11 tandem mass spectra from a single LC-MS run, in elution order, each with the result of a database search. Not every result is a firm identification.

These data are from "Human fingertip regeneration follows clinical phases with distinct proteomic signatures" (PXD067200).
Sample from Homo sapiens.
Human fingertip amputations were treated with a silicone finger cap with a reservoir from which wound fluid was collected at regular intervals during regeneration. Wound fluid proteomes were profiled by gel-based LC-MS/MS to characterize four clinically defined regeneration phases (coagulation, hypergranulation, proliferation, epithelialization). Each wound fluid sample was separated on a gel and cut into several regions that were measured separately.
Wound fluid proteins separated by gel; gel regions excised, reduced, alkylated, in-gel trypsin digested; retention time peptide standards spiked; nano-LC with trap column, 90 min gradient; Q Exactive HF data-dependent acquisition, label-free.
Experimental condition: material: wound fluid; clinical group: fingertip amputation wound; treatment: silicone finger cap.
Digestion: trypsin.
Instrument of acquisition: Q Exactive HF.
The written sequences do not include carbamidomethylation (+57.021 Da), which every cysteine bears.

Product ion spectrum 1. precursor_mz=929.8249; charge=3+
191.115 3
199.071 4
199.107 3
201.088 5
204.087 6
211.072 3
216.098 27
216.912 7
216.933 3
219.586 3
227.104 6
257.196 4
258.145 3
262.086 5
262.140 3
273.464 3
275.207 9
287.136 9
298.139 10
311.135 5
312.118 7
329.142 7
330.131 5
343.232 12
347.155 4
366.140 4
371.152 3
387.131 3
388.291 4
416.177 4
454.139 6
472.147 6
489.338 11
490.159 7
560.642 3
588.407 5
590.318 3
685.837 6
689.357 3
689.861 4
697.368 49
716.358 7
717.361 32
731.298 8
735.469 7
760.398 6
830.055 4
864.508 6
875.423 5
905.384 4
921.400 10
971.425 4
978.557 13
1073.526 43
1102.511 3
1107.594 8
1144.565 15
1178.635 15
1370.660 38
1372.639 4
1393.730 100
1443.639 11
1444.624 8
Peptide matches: no peptide assigned

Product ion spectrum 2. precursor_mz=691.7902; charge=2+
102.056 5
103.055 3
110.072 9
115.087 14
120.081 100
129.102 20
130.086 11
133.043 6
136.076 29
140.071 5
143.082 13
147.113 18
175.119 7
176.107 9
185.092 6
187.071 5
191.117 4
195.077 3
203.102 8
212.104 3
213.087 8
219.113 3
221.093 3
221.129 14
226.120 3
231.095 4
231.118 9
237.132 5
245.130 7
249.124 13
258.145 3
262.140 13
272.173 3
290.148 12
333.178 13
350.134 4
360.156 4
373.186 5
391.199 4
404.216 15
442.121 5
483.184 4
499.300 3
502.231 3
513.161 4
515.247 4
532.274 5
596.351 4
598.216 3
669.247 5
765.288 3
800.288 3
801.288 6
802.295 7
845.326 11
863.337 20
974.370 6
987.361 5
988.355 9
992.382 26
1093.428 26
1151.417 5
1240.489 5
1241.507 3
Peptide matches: unknown

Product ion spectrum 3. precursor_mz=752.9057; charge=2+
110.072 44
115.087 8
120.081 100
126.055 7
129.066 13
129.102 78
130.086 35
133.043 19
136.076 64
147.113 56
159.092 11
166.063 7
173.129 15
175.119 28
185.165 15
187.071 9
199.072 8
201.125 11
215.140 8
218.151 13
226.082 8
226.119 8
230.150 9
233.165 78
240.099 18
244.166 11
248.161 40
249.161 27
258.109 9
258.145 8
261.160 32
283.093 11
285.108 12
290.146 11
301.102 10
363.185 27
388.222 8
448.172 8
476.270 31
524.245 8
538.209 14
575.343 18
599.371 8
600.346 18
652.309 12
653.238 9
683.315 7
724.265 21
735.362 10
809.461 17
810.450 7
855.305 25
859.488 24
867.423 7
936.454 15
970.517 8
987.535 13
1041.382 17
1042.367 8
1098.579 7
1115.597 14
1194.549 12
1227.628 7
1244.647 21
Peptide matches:
1. FLEQQNK(ac)VLDTK 90%
Fragment ions: 120.081 imm(F), 129.102 y1-H2O, 130.086 y1-NH3, 147.113 y1, 230.150 y2-H2O, 233.165 a2, 240.099 int EQ-H2O, 248.161 y2, 258.109 int EQ, 261.160 b2, 363.185 y3, 476.270 y4, 575.343 y5, 859.488 y7, 970.517 y8-NH3, 1098.579 y9-NH3, 1115.597 y9, 1227.628 y10-NH3, 1244.647 y10

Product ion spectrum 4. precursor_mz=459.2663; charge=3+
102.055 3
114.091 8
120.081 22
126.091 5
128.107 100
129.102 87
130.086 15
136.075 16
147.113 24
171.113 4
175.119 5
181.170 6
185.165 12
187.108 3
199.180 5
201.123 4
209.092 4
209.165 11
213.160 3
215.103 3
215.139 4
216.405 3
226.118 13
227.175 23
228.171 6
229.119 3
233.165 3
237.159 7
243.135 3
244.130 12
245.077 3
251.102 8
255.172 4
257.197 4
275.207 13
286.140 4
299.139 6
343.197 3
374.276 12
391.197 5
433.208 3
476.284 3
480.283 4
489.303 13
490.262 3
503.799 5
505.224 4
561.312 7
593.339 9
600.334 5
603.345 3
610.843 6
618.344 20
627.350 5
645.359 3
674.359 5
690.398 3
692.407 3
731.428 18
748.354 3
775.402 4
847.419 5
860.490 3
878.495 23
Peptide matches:
1. (ac)-LVDKFLEDVKK 90%
Fragment ions: 102.055 imm(E), 120.081 imm(F), 128.107 a1, 129.102 y1-H2O, 130.086 y1-NH3, 147.113 y1, 187.108 int VD-CO, 215.103 int VD, 215.139 int LE-CO, 227.175 a2, 228.171 int VK, 237.159 b2-H2O, 243.135 int LE, 244.130 int DK, 245.077 int ED, 255.172 b2, 257.197 y2-H2O, 275.207 y2, 343.197 int VDK, 374.276 y3, 391.197 int DKF, 480.283 b4-H2O, 489.303 y4, 490.262 int VDKF, 503.799 y8++, 561.312 y9++, 600.334 y5-H2O, 610.843 y10++, 618.344 y5, 627.350 b5-H2O, 645.359 b5, 731.428 y6, 860.490 y7-H2O, 878.495 y7

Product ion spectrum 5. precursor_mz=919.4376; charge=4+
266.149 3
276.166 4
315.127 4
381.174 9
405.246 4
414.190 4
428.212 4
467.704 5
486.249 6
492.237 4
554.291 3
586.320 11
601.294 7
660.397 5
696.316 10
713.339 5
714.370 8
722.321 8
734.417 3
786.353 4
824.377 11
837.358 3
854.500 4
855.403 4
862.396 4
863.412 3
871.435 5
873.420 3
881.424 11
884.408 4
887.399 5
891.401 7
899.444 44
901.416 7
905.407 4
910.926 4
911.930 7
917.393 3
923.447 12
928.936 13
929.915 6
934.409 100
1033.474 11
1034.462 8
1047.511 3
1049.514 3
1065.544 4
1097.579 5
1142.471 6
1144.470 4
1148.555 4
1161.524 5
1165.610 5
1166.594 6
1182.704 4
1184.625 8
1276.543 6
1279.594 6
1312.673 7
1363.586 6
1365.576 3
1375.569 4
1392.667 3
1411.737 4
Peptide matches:
1. TLNPEHLGQGGVQREEVPAADLSDQVPDTES(fo)ETK 20%
2. TLNPEHLGQGGVQREEVPAADLSDQVPDTESET(fo)K 10%
3. something else 70%
The site of the modification is ambiguous.
Fragment ions for the first candidate: 467.704 y8++, 492.237 y4, 722.321 y6, 837.358 y7, 873.420 b16++, 881.424 b25+++, 934.409 y8, 1033.474 y9, 1047.511 b10, 1161.524 y10, 1276.543 y11, 1363.586 y12

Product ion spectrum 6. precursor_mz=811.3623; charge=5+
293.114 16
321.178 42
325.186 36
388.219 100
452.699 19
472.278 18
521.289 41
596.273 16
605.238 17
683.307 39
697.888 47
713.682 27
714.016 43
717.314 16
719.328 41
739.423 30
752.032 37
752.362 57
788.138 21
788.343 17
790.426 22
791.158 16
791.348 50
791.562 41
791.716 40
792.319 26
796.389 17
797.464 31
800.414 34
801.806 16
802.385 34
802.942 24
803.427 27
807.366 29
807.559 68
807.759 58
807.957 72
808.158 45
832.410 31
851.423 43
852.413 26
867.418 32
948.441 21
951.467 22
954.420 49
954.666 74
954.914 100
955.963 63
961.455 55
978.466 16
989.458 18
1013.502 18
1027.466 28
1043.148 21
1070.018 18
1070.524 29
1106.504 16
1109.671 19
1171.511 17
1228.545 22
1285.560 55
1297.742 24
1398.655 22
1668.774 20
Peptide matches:
1. FSPFLQTAEDNTQDEVAGAPADHHGPSDEEQGSPPEDK at M+3 45%
2. MSEAMDQPAGGPGNPRPGEGDDGSMEPGTCQELLHRLR at M+3 10%
3. something else 45%
The fragments do not clearly separate these candidates.
Fragment ions for the first candidate: 807.366 precursor-NH3^5, 1228.545 y24++

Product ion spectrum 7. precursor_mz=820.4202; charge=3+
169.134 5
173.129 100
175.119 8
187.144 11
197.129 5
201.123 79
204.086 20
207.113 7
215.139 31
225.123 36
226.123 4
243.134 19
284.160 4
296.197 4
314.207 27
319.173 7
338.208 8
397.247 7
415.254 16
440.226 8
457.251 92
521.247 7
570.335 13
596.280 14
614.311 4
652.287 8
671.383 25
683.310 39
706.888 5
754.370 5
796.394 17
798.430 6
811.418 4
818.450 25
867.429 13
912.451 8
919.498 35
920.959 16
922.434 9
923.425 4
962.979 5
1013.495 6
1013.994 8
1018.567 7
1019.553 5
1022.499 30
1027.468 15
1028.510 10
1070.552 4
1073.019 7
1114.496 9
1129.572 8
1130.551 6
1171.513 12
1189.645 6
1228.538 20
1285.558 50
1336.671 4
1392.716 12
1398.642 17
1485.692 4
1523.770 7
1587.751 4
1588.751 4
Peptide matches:
1. LVTSM(ox)TKQLGDFWTRMEELR at M+2 20%
2. LVTSMTKQLGDFWTRM(ox)EELR at M+2 5%
3. something else 75%
The site of the modification is ambiguous.
Fragment ions for the first candidate: 175.119 y1, 296.197 b3-H2O, 314.207 b3, 683.310 y10-NH3++, 1018.567 b9, 1523.770 b13

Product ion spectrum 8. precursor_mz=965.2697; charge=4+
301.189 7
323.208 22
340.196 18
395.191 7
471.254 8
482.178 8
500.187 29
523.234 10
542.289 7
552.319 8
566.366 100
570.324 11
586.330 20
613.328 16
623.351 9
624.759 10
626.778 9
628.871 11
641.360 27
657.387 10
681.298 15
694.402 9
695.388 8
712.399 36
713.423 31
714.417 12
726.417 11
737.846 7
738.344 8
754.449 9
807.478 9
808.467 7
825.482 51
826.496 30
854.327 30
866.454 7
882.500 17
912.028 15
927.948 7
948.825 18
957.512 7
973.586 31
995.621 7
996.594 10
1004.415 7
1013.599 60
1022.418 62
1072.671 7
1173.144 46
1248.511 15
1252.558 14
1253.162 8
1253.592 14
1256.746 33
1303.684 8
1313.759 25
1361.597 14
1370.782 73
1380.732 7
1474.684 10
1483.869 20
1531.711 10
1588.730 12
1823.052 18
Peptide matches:
1. (fo)-LLLLCLAGLVFVSEAGPTGTGESKCPLM(ox)VKVLDAVR 35%
2. something else 65%
Fragment ions: 623.351 b5-H2O, 628.871 y11++, 641.360 b5, 754.449 b6, 807.478 b7-H2O, 825.482 b7, 882.500 b8, 1256.746 y11

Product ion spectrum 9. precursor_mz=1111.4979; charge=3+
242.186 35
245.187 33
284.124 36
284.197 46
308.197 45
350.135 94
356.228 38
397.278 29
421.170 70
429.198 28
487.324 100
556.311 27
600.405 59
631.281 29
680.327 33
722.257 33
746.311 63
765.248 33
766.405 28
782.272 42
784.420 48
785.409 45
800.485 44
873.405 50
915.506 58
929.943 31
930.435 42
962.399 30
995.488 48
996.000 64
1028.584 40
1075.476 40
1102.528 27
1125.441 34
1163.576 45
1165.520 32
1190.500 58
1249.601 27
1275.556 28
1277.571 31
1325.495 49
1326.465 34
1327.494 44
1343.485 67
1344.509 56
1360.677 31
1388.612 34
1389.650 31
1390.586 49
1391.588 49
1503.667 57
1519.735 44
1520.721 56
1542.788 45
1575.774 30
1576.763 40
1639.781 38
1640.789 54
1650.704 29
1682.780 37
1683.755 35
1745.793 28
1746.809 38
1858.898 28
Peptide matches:
1. SDFASNCCSINSPPLYCDSEIDAELKNIL 90%
Fragment ions: 245.187 y2, 308.197 int PPL, 350.135 b3, 356.228 y6-H2O++, 421.170 b4, 429.198 int EIDA, 487.324 y4, 600.405 y5, 746.311 int PPLYCD, 765.248 b7-NH3, 782.272 b7, 800.485 y7, 915.506 y8, 995.488 y17++, 1028.584 y9, 1325.495 b12-H2O, 1326.465 b12-NH3, 1343.485 b12, 1519.735 y13, 1650.704 b15, 1682.780 y14

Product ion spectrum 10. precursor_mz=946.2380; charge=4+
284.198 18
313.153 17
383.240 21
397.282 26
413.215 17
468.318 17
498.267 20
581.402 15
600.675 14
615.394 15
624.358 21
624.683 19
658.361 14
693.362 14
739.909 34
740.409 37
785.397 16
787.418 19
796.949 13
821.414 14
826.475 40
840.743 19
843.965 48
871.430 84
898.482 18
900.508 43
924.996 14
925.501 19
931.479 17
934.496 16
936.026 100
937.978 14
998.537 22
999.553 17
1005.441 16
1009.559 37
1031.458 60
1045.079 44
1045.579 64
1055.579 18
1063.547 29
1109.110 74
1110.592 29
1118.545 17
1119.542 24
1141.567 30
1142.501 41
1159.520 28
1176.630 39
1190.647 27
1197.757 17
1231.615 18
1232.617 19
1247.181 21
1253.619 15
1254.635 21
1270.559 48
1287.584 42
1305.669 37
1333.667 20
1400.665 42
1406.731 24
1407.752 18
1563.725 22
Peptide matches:
1. M(ox)TQNDSQLQPIQYQYQDNIKELELEVINLQK at M+2 45%
2. MTQNDSQLQP(ox)IQYQYQDNIKELELEVINLQK at M+2 5%
3. something else 50%
The site of the modification is ambiguous.
Fragment ions for the first candidate: 313.153 b3-CH4SO, 615.394 y5, 826.475 y7-NH3, 1045.079 y17++, 1045.579 y17++ isotope, 1109.110 y18++, 1142.501 b10-NH3, 1159.520 b10, 1190.647 y19++, 1400.665 b12, 1563.725 b13

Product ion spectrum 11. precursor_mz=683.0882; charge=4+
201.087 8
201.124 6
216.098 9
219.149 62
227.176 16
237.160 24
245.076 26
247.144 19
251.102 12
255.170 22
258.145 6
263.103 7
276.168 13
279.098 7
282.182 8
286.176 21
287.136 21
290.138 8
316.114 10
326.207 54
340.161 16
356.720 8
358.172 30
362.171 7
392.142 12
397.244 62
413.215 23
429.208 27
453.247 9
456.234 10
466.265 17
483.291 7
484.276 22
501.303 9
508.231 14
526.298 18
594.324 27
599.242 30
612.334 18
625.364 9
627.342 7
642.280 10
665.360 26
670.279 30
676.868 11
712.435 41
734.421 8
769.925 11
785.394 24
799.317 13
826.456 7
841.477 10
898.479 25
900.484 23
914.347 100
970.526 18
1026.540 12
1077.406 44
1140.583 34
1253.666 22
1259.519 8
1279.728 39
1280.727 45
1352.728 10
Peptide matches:
1. MN(deam)PAAEAEFNILLATDSYKVTHYK at M+2 30%
2. MNPAAEAEFN(deam)ILLATDSYKVTHYK at M+2 20%
3. something else 50%
Fragment ions for the first candidate: 769.925 y13++, 826.456 y14++, 1140.583 y9